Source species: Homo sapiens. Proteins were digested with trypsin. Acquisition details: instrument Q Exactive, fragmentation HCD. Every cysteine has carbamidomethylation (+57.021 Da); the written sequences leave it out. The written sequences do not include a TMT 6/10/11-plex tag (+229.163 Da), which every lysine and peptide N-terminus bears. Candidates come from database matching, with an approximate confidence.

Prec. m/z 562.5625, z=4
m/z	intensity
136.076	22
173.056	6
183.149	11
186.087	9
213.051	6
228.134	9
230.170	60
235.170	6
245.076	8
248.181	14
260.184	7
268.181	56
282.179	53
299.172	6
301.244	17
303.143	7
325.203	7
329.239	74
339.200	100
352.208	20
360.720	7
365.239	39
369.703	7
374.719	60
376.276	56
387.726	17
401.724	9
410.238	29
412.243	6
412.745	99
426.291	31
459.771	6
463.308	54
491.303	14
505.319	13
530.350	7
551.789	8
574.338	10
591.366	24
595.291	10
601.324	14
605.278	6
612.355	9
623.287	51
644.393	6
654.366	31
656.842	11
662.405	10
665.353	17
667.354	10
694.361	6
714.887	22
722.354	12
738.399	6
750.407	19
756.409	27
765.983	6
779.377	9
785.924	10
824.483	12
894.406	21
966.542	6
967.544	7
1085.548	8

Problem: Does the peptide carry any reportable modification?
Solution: No.

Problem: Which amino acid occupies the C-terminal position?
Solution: Lysine [K].

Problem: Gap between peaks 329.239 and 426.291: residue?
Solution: The gap is 97.052, which matches proline (P), residue mass 97.053.

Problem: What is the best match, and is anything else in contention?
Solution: VPHNAAVQVYDYREK [0.99]

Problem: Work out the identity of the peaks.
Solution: 339.200 is b(4)++, 412.745 is y(4)++, 329.239 is b(1), 230.170 is whole tag, 374.719 is b(5)++, 376.276 is y(1), 282.179 is b(3)++, 426.291 is b(2), 410.238 is b(6)++, 136.076 is immonium Y, 714.887 is y(9)++, 750.407 is y(10)++, 665.353 is y(8)++, 301.244 is a(1), 601.324 is y(7)++, 505.319 is y(2), 824.483 is y(4), 656.842 is y(8)-NH3++, 785.924 is y(11)++, 228.134 is internal VQ, 401.724 is b(6)-NH3++, 186.087 is internal NA, 551.789 is y(6)++, 1085.548 is y(6)-NH3, 459.771 is b(7)++, 299.172 is internal AVQ, 644.393 is y(3)-NH3